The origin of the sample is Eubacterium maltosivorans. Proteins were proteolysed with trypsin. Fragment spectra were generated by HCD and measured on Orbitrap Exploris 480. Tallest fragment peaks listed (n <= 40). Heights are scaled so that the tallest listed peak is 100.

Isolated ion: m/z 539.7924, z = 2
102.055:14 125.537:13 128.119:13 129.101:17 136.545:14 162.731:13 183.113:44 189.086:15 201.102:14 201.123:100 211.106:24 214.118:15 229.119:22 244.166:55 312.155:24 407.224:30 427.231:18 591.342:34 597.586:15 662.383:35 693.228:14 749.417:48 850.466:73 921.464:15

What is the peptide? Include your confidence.
EVTSAALYPK
Estimated confidence: very strong
Lower-ranked matches: none

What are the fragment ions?
* 244.166 = y2 +PK
* 407.224 = y3 +Y
* 591.342 = y5 +AL
* 662.383 = y6 +A
* 749.417 = y7 +S
* 850.466 = y8 +T
* 229.119 = b2 +EV
* 129.101 = y1-H2O
* 211.106 = b2-H2O
* 312.155 = b3-H2O
* 102.055 = a1
* 201.123 = a2
* 189.086 = int TS